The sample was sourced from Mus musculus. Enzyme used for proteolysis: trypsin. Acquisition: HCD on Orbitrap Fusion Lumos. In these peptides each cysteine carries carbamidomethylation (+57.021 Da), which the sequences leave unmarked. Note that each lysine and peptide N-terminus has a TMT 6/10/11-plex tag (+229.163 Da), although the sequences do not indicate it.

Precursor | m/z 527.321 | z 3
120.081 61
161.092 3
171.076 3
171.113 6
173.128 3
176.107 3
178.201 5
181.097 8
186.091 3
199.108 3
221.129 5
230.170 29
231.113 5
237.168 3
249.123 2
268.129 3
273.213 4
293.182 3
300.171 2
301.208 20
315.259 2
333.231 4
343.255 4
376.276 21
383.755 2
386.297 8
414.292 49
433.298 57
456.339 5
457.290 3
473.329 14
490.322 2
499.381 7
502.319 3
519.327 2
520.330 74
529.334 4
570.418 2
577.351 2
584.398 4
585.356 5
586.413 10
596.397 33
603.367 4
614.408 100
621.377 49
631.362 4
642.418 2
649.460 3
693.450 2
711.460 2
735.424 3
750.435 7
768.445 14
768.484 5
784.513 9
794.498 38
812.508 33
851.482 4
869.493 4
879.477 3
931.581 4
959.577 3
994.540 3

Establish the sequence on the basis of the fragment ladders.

The precursor ion at m/z 527.321 carries charge 3+, so its neutral mass is 1578.941 Da.

From a start of water plus a proton (19.018), the y ions read from the C-terminal end:
y1 376.276: +357.258 = K(+229.16)
y2 433.298: +57.022 = G
y3 520.330: +87.032 = S
y4 621.377: +101.047 = T
y5 768.445: +147.068 = F
y6 869.493: +101.048 = T
Step from the final y ion to the whole peptide (MH+): 710.46 = an unassigned stretch

Here is the b series, read from the N-terminus and starting from a proton (1.007):
b1 301.208: +300.201 = A with the terminal +229.16
b2 414.292: +113.084 = L/I
b4 614.408: +200.116 = tentatively L/I + S, or T + V, order unknown
b5 711.460: +97.052 = P
b6 812.508: +101.048 = T
b7 959.577: +147.069 = F

What the steps support is AL(200.116 Da)PTFTSGK; they leave the rest open. I and L are not distinguished.

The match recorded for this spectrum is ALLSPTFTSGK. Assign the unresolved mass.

LS weighs 200.116, for the gap of 200.116.
Whole peptide: calculated 1578.939 Da, measured 1578.941.

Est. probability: 0.99
Ions assigned:
* 120.081 = Imm-F
* 171.113 = int PT-CO
* 181.097 = int PT-H2O
* 199.108 = int PT
* 221.129 = int TF-CO
* 230.170 = intact tag
* 231.113 = int TF-H2O
* 249.123 = int TF
* 273.213 = a_1
* 301.208 = b_1
* 376.276 = y_1
* 386.297 = a_2
* 414.292 = b_2
* 433.298 = y_2
* 499.381 = a_3
* 502.319 = y_3-H2O
* 520.330 = y_3
* 586.413 = a_4
* 596.397 = b_4-H2O
* 603.367 = y_4-H2O
* 614.408 = b_4
* 621.377 = y_4
* 693.450 = b_5-H2O
* 711.460 = b_5
* 750.435 = y_5-H2O
* 768.445 = y_5
* 784.513 = a_6
* 794.498 = b_6-H2O
* 812.508 = b_6
* 851.482 = y_6-H2O
* 869.493 = y_6
* 931.581 = a_7
* 959.577 = b_7